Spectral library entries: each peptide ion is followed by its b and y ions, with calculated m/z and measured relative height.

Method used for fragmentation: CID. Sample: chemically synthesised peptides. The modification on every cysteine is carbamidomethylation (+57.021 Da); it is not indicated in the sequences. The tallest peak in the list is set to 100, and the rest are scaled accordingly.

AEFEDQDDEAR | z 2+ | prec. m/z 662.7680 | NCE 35
{"mz": 201.087, "i": 3} b2
{"mz": 246.156, "i": 5} y2
{"mz": 303.130, "i": 1} y5²⁺
{"mz": 348.155, "i": 6} b3
{"mz": 375.199, "i": 5} y3
{"mz": 477.198, "i": 8} b4
{"mz": 490.226, "i": 8} y4
{"mz": 562.728, "i": 100} y9²⁺
{"mz": 592.225, "i": 8} b5
{"mz": 605.253, "i": 17} y5
{"mz": 627.249, "i": 1} y10²⁺
{"mz": 720.284, "i": 5} b6
{"mz": 733.311, "i": 14} y6
{"mz": 835.310, "i": 5} b7
{"mz": 848.338, "i": 37} y7
{"mz": 950.337, "i": 4} b8
{"mz": 977.381, "i": 19} y8
{"mz": 1079.380, "i": 4} b9
{"mz": 1124.449, "i": 19} y9
{"mz": 1150.417, "i": 3} b10

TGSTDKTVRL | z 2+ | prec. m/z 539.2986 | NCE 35
{"mz": 159.076, "i": 3} b2
{"mz": 246.108, "i": 7} b3
{"mz": 288.203, "i": 11} y2
{"mz": 308.711, "i": 7} y5²⁺
{"mz": 347.156, "i": 2} b4
{"mz": 387.271, "i": 18} y3
{"mz": 416.748, "i": 31} y7²⁺
{"mz": 460.264, "i": 87} y8²⁺
{"mz": 462.183, "i": 33} b5
{"mz": 473.751, "i": 69} b9²⁺
{"mz": 488.319, "i": 100} y4
{"mz": 590.278, "i": 5} b6
{"mz": 616.414, "i": 77} y5
{"mz": 691.326, "i": 5} b7
{"mz": 731.441, "i": 38} y6
{"mz": 790.394, "i": 8} b8
{"mz": 832.489, "i": 16} y7
{"mz": 919.521, "i": 10} y8

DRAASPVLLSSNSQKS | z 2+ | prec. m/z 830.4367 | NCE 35
{"mz": 272.135, "i": 2} b2
{"mz": 343.172, "i": 2} b3
{"mz": 362.203, "i": 2} y3
{"mz": 405.727, "i": 2} b8²⁺
{"mz": 414.210, "i": 7} b4
{"mz": 425.717, "i": 2} y8²⁺
{"mz": 449.235, "i": 5} y4
{"mz": 462.269, "i": 2} b9²⁺
{"mz": 501.242, "i": 15} b5
{"mz": 505.785, "i": 2} b10²⁺
{"mz": 563.278, "i": 6} y5
{"mz": 580.320, "i": 3} y11²⁺
{"mz": 598.294, "i": 4} b6
{"mz": 606.323, "i": 4} b12²⁺
{"mz": 623.836, "i": 11} y12²⁺
{"mz": 649.839, "i": 5} b13²⁺
{"mz": 650.310, "i": 13} y6
{"mz": 659.354, "i": 1} y13²⁺
{"mz": 697.363, "i": 37} b7
{"mz": 713.868, "i": 4} b14²⁺
{"mz": 737.342, "i": 43} y7
{"mz": 772.923, "i": 100} y15²⁺
{"mz": 777.915, "i": 18} b15²⁺
{"mz": 810.447, "i": 47} b8
{"mz": 850.427, "i": 17} y8
{"mz": 923.531, "i": 94} b9
{"mz": 963.511, "i": 17} y9
{"mz": 1010.563, "i": 24} b10
{"mz": 1062.579, "i": 2} y10
{"mz": 1097.595, "i": 10} b11
{"mz": 1159.632, "i": 14} y11
{"mz": 1211.638, "i": 17} b12
{"mz": 1246.664, "i": 6} y12
{"mz": 1298.670, "i": 10} b13
{"mz": 1317.701, "i": 2} y13
{"mz": 1388.738, "i": 3} y14
{"mz": 1426.729, "i": 24} b14

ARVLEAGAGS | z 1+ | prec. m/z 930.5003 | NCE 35
{"mz": 327.214, "i": 5} b3
{"mz": 362.167, "i": 1} y5
{"mz": 440.298, "i": 19} b4
{"mz": 491.210, "i": 2} y6
{"mz": 569.341, "i": 100} b5
{"mz": 604.294, "i": 2} y7
{"mz": 640.378, "i": 16} b6
{"mz": 697.399, "i": 20} b7
{"mz": 703.362, "i": 3} y8
{"mz": 768.436, "i": 18} b8
{"mz": 825.458, "i": 82} b9
{"mz": 859.463, "i": 5} y9

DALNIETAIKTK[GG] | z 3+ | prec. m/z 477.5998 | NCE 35
{"mz": 187.071, "i": 13} b2
{"mz": 245.653, "i": 3} y3²⁺
{"mz": 261.156, "i": 4} y1
{"mz": 300.155, "i": 8} b3
{"mz": 302.195, "i": 3} y4²⁺
{"mz": 337.713, "i": 4} y5²⁺
{"mz": 362.203, "i": 8} y2
{"mz": 388.237, "i": 8} y6²⁺
{"mz": 414.198, "i": 8} b4
{"mz": 452.759, "i": 22} y7²⁺
{"mz": 490.298, "i": 12} y3
{"mz": 509.301, "i": 42} y8²⁺
{"mz": 527.282, "i": 7} b5
{"mz": 535.298, "i": 2} b10²⁺
{"mz": 566.322, "i": 44} y9²⁺
{"mz": 585.822, "i": 3} b11²⁺
{"mz": 603.382, "i": 13} y4
{"mz": 622.864, "i": 100} y10²⁺
{"mz": 656.325, "i": 2} b6
{"mz": 658.383, "i": 4} y11²⁺
{"mz": 674.420, "i": 6} y5
{"mz": 757.373, "i": 1} b7
{"mz": 775.467, "i": 5} y6
{"mz": 828.410, "i": 1} b8
{"mz": 904.510, "i": 2} y7

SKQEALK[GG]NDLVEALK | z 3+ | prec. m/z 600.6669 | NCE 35
{"mz": 216.134, "i": 10} b2
{"mz": 260.197, "i": 5} y2
{"mz": 329.182, "i": 5} b6²⁺
{"mz": 331.234, "i": 10} y3
{"mz": 336.718, "i": 2} y6²⁺
{"mz": 344.193, "i": 8} b3
{"mz": 450.251, "i": 28} b7²⁺
{"mz": 451.253, "i": 6} y8²⁺
{"mz": 460.277, "i": 28} y4
{"mz": 473.235, "i": 13} b4
{"mz": 507.272, "i": 22} b8²⁺
{"mz": 544.273, "i": 24} b5
{"mz": 559.345, "i": 63} y5
{"mz": 564.786, "i": 45} b9²⁺
{"mz": 572.322, "i": 100} y9²⁺
{"mz": 621.328, "i": 16} b10²⁺
{"mz": 628.864, "i": 43} y10²⁺
{"mz": 657.357, "i": 68} b6
{"mz": 664.383, "i": 33} y11²⁺
{"mz": 670.862, "i": 16} b11²⁺
{"mz": 672.429, "i": 54} y6
{"mz": 728.904, "i": 10} y12²⁺
{"mz": 735.383, "i": 8} b12²⁺
{"mz": 770.902, "i": 9} b13²⁺
{"mz": 787.456, "i": 41} y7
{"mz": 792.933, "i": 32} y13²⁺
{"mz": 827.444, "i": 21} b14²⁺
{"mz": 899.495, "i": 8} b7
{"mz": 901.499, "i": 69} y8
{"mz": 1143.637, "i": 3} y9

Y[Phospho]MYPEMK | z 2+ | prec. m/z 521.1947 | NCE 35
{"mz": 278.153, "i": 3} y2
{"mz": 375.077, "i": 50} b2
{"mz": 407.196, "i": 3} y3
{"mz": 504.249, "i": 85} y4
{"mz": 538.141, "i": 23} b3
{"mz": 635.194, "i": 1} b4
{"mz": 667.312, "i": 100} y5
{"mz": 764.236, "i": 4} b5
{"mz": 798.352, "i": 1} y6
{"mz": 895.277, "i": 12} b6

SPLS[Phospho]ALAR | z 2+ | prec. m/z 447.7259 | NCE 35
{"mz": 175.119, "i": 26} y1
{"mz": 185.092, "i": 12} b2
{"mz": 215.642, "i": 2} y4²⁺
{"mz": 246.156, "i": 20} y2
{"mz": 298.176, "i": 10} b3
{"mz": 299.141, "i": 5} y5²⁺
{"mz": 355.683, "i": 28} y6²⁺
{"mz": 359.240, "i": 23} y3
{"mz": 404.210, "i": 40} y7²⁺
{"mz": 430.277, "i": 100} y4
{"mz": 536.212, "i": 8} b5
{"mz": 597.276, "i": 29} y5
{"mz": 649.296, "i": 9} b6
{"mz": 710.360, "i": 8} y6
{"mz": 720.333, "i": 9} b7

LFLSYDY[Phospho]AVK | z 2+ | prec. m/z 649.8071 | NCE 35
{"mz": 261.160, "i": 40} b2
{"mz": 317.218, "i": 2} y3
{"mz": 374.244, "i": 15} b3
{"mz": 461.276, "i": 8} b4
{"mz": 519.731, "i": 38} y8²⁺
{"mz": 560.248, "i": 9} y4
{"mz": 593.265, "i": 15} y9²⁺
{"mz": 624.339, "i": 3} b5
{"mz": 675.275, "i": 15} y5
{"mz": 739.366, "i": 4} b6
{"mz": 838.338, "i": 36} y6
{"mz": 925.370, "i": 100} y7
{"mz": 1038.454, "i": 87} y8
{"mz": 1053.433, "i": 2} b8
{"mz": 1152.501, "i": 8} b9
{"mz": 1185.523, "i": 2} y9

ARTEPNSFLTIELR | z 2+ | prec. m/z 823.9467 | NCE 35
{"mz": 288.203, "i": 35} y2
{"mz": 329.193, "i": 3} b3
{"mz": 417.246, "i": 3} y3
{"mz": 458.236, "i": 31} b4
{"mz": 508.762, "i": 1} b9²⁺
{"mz": 530.330, "i": 4} y4
{"mz": 555.289, "i": 1} b5
{"mz": 559.285, "i": 3} b10²⁺
{"mz": 595.332, "i": 5} y10²⁺
{"mz": 615.828, "i": 1} b11²⁺
{"mz": 631.377, "i": 9} y5
{"mz": 669.331, "i": 5} b6
{"mz": 680.349, "i": 1} b12²⁺
{"mz": 744.461, "i": 7} y6
{"mz": 756.363, "i": 5} b7
{"mz": 788.428, "i": 2} y13²⁺
{"mz": 891.530, "i": 6} y7
{"mz": 903.432, "i": 7} b8
{"mz": 978.562, "i": 10} y8
{"mz": 1016.516, "i": 11} b9
{"mz": 1092.605, "i": 3} y9
{"mz": 1117.564, "i": 8} b10
{"mz": 1189.658, "i": 100} y10
{"mz": 1230.648, "i": 10} b11
{"mz": 1318.700, "i": 6} y11
{"mz": 1359.690, "i": 86} b12
{"mz": 1419.748, "i": 17} y12
{"mz": 1472.774, "i": 15} b13

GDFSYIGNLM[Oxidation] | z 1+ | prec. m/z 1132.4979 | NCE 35
{"mz": 393.180, "i": 3} y3
{"mz": 450.202, "i": 24} y4
{"mz": 563.286, "i": 43} y5
{"mz": 570.219, "i": 7} b5
{"mz": 683.304, "i": 28} b6
{"mz": 726.349, "i": 20} y6
{"mz": 740.325, "i": 7} b7
{"mz": 813.381, "i": 9} y7
{"mz": 854.368, "i": 18} b8
{"mz": 960.450, "i": 8} y8
{"mz": 967.452, "i": 100} b9

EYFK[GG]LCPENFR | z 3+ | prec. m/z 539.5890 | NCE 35
{"mz": 322.187, "i": 1} y2
{"mz": 331.666, "i": 44} y5²⁺
{"mz": 398.205, "i": 21} b5²⁺
{"mz": 411.682, "i": 23} y6²⁺
{"mz": 436.230, "i": 3} y3
{"mz": 468.224, "i": 9} y7²⁺
{"mz": 478.221, "i": 9} b6²⁺
{"mz": 565.273, "i": 2} y4
{"mz": 589.293, "i": 5} y8²⁺
{"mz": 662.326, "i": 100} y5
{"mz": 662.827, "i": 38} y9²⁺
{"mz": 795.404, "i": 3} b5
{"mz": 822.356, "i": 4} y6